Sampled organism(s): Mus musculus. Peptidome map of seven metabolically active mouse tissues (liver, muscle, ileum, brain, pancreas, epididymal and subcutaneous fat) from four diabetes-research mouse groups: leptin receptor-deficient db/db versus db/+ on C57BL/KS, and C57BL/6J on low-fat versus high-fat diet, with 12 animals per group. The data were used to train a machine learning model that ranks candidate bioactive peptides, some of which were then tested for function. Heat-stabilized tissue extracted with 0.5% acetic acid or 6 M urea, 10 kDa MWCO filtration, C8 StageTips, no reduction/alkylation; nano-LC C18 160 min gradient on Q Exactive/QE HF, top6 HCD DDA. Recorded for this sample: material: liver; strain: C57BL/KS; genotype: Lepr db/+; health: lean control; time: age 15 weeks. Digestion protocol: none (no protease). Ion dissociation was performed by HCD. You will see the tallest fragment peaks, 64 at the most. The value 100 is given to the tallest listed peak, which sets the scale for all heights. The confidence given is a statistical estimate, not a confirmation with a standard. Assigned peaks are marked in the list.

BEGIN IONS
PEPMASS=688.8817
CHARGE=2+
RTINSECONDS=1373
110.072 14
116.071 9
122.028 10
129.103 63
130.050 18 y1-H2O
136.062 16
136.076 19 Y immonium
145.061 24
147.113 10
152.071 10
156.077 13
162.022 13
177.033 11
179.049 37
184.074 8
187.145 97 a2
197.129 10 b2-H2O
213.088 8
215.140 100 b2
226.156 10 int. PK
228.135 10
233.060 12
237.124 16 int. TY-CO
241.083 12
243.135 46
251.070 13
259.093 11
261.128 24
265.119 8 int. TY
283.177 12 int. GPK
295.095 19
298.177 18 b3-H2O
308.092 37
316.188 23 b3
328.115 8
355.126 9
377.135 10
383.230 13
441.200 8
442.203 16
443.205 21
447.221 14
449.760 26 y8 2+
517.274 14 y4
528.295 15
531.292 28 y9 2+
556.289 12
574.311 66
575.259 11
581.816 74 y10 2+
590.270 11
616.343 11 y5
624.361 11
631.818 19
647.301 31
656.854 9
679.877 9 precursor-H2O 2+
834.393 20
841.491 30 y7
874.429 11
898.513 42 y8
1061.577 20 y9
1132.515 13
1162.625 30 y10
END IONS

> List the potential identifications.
{"TITYGPKVVRNE": 0.99}

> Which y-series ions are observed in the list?
y4, y5, y7, y8, y9 and y10.

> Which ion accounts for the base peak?
The m/z 215.140 peak is b2, meaning the first 2 residues (TI), charge 1+.

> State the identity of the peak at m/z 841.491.
The peak at m/z 841.491 is assigned to y7, which represents the last 7 residues (PKVVRNE), charge 1+.